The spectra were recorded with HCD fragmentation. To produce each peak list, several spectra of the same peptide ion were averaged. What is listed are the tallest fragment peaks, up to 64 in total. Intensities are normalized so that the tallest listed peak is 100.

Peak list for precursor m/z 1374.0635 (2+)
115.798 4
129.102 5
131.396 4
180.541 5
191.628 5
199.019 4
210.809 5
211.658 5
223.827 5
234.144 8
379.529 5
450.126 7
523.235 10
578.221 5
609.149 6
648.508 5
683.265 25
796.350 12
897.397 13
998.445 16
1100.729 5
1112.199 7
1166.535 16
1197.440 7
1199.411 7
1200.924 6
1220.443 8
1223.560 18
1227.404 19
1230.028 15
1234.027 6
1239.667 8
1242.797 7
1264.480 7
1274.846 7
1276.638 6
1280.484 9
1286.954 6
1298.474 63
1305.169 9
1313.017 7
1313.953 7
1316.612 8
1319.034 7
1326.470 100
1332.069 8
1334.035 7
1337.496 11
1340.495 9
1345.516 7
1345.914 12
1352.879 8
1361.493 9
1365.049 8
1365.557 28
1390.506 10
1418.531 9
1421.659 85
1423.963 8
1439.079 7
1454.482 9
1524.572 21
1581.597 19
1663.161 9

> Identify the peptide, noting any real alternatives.
1. [+42.0106]-MDC[+57.0215]C[+57.0215]ASRGC[+57.0215]SVPTGPATTIC[+57.0215]SSDKS (confidence 99%)

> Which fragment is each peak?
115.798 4 unknown
129.102 5 unknown
131.396 4 unknown
180.541 5 unknown
191.628 5 unknown
199.019 4 unknown
210.809 5 unknown
211.658 5 unknown
223.827 5 unknown
234.144 8 y2
379.529 5 unknown
450.126 7 int C[+57.0215]SSD
523.235 10 y5
578.221 5 unknown
609.149 6 b4
648.508 5 unknown
683.265 25 y6
796.350 12 y7
897.397 13 y8
998.445 16 y9
1100.729 5 unknown
1112.199 7 unknown
1166.535 16 y11
1197.440 7 unknown
1199.411 7 a10
1200.924 6 unknown
1220.443 8 unknown
1223.560 18 y12
1227.404 19 b10
1230.028 15 y23^2
1234.027 6 unknown
1239.667 8 unknown
1242.797 7 unknown
1264.480 7 unknown
1274.846 7 unknown
1276.638 6 unknown
1280.484 9 unknown
1286.954 6 unknown
1298.474 63 a11
1305.169 9 unknown
1313.017 7 b24-17^2
1313.953 7 unknown
1316.612 8 unknown
1319.034 7 unknown
1326.470 100 b11
1332.069 8 unknown
1334.035 7 unknown
1337.496 11 unknown
1340.495 9 unknown
1345.516 7 unknown
1345.914 12 unknown
1352.879 8 unknown
1361.493 9 unknown
1365.049 8 parent-18^2
1365.557 28 parent-17^2
1390.506 10 unknown
1418.531 9 unknown
1421.659 85 y14
1423.963 8 unknown
1439.079 7 unknown
1454.482 9 unknown
1524.572 21 b13
1581.597 19 b14
1663.161 9 unknown